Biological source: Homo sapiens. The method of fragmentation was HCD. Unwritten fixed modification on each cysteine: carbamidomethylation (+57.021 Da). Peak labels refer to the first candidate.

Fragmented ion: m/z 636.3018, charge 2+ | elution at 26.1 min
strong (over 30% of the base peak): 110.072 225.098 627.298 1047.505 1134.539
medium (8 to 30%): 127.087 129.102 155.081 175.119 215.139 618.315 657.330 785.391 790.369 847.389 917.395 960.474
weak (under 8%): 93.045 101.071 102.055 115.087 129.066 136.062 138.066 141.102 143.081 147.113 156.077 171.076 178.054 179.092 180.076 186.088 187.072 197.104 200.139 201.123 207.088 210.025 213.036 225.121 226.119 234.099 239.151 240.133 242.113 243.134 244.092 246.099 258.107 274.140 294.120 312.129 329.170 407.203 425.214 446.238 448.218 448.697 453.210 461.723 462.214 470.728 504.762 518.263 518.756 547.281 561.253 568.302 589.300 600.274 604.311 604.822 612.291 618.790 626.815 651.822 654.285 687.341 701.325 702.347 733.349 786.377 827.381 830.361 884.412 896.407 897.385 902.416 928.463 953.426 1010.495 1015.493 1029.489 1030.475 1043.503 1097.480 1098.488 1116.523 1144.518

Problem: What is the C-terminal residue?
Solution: Arginine, i.e. R.

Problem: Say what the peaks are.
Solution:
y1 +R	175.119
y4 +GVD	446.238
y5 +T	547.281
y6 +A	618.315
y7 +D	733.349
y8 +G	790.369
y9 +G	847.389
y10 +L	960.474
y11 +S	1047.505
y12 +S	1134.539
b2 +HS	225.098
b3 +S	312.129
b4 +L	425.214
b7 +GGD	654.285
b12	1097.480
y9-NH3	830.361
y11-H2O	1029.489
y11-NH3	1030.475
y12-H2O	1116.523
b2-H2O	207.088
b3-H2O	294.120
b4-H2O	407.203
a2	197.104
precursor-H2O++	627.298
DA internal	187.072
SL internal	201.123
GDA internal	244.092
Imm-H	110.072
b12 13C	1098.488

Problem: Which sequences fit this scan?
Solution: HSSLGGDATGVDR, 99%

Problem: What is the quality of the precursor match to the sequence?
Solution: The deviation from the calculated m/z of 636.3024 is -0.9 ppm.

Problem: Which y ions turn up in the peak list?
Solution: y1, y4, y5, y6, y7, y8, y9, y10, y11 and y12.

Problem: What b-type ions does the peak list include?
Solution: b2, b3, b4, b7 and b12.

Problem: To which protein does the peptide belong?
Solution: SEC23-interacting protein (SEC23IP, Q9Y6Y8), residues 503 to 515.